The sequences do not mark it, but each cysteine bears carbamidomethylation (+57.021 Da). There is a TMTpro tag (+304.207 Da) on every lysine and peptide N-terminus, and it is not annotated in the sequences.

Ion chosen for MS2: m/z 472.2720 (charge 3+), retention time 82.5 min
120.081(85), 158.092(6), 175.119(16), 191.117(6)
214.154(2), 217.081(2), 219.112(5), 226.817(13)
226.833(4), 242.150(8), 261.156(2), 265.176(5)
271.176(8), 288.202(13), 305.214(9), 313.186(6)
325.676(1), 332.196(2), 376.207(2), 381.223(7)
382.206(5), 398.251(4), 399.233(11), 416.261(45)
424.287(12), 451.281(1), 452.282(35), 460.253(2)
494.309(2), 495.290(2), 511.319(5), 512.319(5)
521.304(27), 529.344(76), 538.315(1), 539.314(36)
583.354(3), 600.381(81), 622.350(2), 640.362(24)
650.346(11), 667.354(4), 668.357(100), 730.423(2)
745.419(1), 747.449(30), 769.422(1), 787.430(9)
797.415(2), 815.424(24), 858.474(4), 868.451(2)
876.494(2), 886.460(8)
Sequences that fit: {"FSEFALQLR": "99%"}
Molecular formula: C60[13C]7H104N14[15N]2O17
Theoretical neutral mass: 1413.7941 Da
Error: +0.1 ppm
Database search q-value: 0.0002
Source protein: Small ribosomal subunit protein uS4A (rpsD1, Q6MJ35)
Taxon: Bdellovibrio bacteriovorus
Order not fixed by the main ion series: none
Peak annotations:
120.081(85) immonium F, 158.092(6) y1-NH3, 175.119(16) y1, 191.117(6) internal FA-CO
214.154(2) internal LQ-CO, 217.081(2) internal SE, 219.112(5) internal FA, 226.817(13) n/a
226.833(4) n/a, 242.150(8) internal LQ, 261.156(2) n/a, 265.176(5) y4^2
271.176(8) y2-NH3, 288.202(13) y2, 305.214(9) whole tag, 313.186(6) internal ALQ
325.676(1) n/a, 332.196(2) internal FAL, 376.207(2) n/a, 381.223(7) n/a
382.206(5) n/a, 398.251(4) y3-H2O, 399.233(11) y3-NH3, 416.261(45) y3
424.287(12) a1, 451.281(1) n/a, 452.282(35) b1, 460.253(2) internal FALQ
494.309(2) n/a, 495.290(2) n/a, 511.319(5) a2, 512.319(5) y4-NH3
521.304(27) b2-H2O, 529.344(76) y4, 538.315(1) n/a, 539.314(36) b2
583.354(3) y5-NH3, 600.381(81) y5, 622.350(2) n/a, 640.362(24) a3
650.346(11) b3-H2O, 667.354(4) n/a, 668.357(100) b3, 730.423(2) y6-NH3
745.419(1) n/a, 747.449(30) y6, 769.422(1) n/a, 787.430(9) a4
797.415(2) b4-H2O, 815.424(24) b4, 858.474(4) y7-H2O, 868.451(2) b5-H2O
876.494(2) y7, 886.460(8) b5

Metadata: The sample derives from Bdellovibrio bacteriovorus HD100. Sample conditions: strain: HD100 and K-12 MG1655; material: cell pellet; genotype: wild type; medium: Ca/HEPES buffer. Digested with trypsin. Mass spectrometer: Orbitrap Fusion Lumos.